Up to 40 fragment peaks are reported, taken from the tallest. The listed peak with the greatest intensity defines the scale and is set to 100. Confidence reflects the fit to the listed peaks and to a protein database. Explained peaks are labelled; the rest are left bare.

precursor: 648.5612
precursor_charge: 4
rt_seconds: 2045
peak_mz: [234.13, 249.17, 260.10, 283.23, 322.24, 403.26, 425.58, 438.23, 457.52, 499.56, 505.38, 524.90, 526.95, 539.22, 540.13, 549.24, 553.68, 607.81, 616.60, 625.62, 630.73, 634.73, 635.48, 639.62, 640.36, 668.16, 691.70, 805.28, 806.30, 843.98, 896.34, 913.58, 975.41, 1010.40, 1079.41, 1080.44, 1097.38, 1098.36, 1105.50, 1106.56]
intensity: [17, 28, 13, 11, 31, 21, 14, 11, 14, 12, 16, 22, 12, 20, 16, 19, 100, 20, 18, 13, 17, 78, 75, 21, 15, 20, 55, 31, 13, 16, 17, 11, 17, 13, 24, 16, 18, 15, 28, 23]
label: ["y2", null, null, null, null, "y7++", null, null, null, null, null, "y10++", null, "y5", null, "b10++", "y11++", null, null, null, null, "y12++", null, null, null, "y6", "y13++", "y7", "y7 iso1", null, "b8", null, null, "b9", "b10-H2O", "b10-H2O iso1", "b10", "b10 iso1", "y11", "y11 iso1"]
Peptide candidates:
- AIVAHC[Carbamidomethyl]EDNSLIYGGSVHEGTFSK (99%)
Mods: carbamidomethylation on C6 | Chemical formula: C112H171N31O38S | Calculated monoisotopic mass: 2590.2122 Da | Bonds covered: 11 of 23 | Protein match: Dihydroorotase (pyrC, P25995) | Species: Bacillus subtilis | Order not shown by the fragments: A1-D8, G15-V17, G20-F22, S23-K24

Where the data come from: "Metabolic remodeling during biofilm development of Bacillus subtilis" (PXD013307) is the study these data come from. The sample under study is from Bacillus subtilis subsp. subtilis NCIB 3610 = ATCC 6051 = DSM 10. Sample details: strain: NCIB 3610; material: pellicle biofilm cells; time: 32 h. Proteins were subjected to digestion with trypsin. The technique used to fragment the peptides was HCD. MS2 resolution: low (0.5 m/z tolerance).